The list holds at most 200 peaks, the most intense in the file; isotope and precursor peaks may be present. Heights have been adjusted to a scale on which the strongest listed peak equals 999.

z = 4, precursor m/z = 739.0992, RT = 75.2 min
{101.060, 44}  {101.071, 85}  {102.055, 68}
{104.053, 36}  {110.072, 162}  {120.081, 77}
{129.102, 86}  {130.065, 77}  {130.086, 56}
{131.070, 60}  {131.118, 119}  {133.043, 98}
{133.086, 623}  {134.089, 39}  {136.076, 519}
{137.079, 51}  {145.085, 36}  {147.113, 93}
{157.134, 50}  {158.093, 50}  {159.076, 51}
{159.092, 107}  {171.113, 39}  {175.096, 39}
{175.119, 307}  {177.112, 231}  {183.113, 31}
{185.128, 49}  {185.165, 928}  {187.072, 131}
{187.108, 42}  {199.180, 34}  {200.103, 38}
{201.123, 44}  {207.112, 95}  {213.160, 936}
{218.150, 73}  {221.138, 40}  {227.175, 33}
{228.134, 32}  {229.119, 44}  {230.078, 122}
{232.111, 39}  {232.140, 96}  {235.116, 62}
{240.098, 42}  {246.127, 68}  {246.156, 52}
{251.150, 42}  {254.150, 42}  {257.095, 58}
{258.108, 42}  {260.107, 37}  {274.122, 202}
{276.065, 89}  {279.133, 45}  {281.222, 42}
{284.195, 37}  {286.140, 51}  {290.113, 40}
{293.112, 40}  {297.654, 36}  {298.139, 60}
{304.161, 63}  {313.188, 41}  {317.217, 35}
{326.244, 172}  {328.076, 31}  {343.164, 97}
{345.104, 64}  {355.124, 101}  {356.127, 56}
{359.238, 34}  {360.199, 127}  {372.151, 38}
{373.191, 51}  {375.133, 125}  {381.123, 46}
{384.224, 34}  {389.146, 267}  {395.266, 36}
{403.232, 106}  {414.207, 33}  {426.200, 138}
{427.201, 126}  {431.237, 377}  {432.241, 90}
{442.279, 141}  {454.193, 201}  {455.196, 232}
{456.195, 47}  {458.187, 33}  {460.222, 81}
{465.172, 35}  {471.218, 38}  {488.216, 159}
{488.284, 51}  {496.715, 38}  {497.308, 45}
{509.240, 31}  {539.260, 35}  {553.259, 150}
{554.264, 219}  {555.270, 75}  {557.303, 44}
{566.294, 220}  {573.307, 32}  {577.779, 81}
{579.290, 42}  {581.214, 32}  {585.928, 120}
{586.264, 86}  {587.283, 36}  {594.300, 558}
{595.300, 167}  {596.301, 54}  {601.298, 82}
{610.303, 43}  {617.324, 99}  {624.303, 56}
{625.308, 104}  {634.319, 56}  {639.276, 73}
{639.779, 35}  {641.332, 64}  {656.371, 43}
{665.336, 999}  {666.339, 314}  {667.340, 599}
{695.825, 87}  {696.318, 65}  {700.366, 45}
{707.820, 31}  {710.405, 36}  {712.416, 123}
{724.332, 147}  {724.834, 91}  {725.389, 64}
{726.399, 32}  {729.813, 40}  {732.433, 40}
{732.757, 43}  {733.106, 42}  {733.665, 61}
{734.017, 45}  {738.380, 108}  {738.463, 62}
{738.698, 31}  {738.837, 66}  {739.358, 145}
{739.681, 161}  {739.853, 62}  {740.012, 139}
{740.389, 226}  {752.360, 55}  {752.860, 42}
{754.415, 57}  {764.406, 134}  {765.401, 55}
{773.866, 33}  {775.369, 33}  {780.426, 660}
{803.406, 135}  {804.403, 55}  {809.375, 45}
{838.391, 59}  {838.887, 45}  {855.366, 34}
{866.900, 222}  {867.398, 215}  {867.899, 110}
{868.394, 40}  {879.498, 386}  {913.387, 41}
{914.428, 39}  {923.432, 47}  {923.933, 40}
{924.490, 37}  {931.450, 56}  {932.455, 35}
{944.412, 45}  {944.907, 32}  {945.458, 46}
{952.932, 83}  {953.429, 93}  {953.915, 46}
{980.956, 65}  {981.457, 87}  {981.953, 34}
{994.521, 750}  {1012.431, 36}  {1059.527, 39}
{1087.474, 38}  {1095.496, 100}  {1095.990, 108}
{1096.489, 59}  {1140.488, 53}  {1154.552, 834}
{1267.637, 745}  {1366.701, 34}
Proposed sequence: GEVPHDDYVQHLLNDLDNDVAYAQGR - confident
PTMs: none; Elemental formula: C127H189N37O45; Monoisotopic mass: 2952.3638 Da; Mass error: +1.3 ppm; Backbone bonds with an ion: 16 of 25; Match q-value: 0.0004; Measured neutral mass: 2952.368 Da; Residues the ladder does not order: G1-E2, P4-V9, N14-D15, L16-D17, N18-D19
Fragment matches:
101.071 → Imm-Q
102.055 → Imm-E
110.072 → Imm-H
136.076 → Imm-Y
137.079 → Imm-Y M+1
158.093 → y1-NH3
159.076 → a2
175.119 → y1
187.072 → b2
232.140 → y2
286.140 → b3
297.654 → y5++
343.164 → internal LND
345.104 → internal DND
360.199 → y3
414.207 → y4-NH3
431.237 → y4
432.241 → y4 M+1
458.187 → internal NDLD
465.172 → internal PHDD
594.300 → y5
595.300 → y5 M+1
596.301 → y5 M+2
639.276 → b11++
639.779 → b11++ M+1
665.336 → y6
666.339 → y6 M+1
695.825 → b12++
752.360 → b13++
752.860 → b13++ M+1
764.406 → y7
773.866 → y14-NH3++
866.900 → b15++
867.398 → b15++ M+1
867.899 → b15++ M+2
868.394 → b15++ M+3
914.428 → b16-H2O++
980.956 → b17++
981.457 → b17++ M+1
981.953 → b17++ M+2
1012.431 → b9
1095.496 → b19++
1095.990 → b19++ M+1
1096.489 → b19++ M+2
1140.488 → b10

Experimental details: enzyme=trypsin. Fragmentation was carried out by HCD, with Q Exactive HF as the instrument.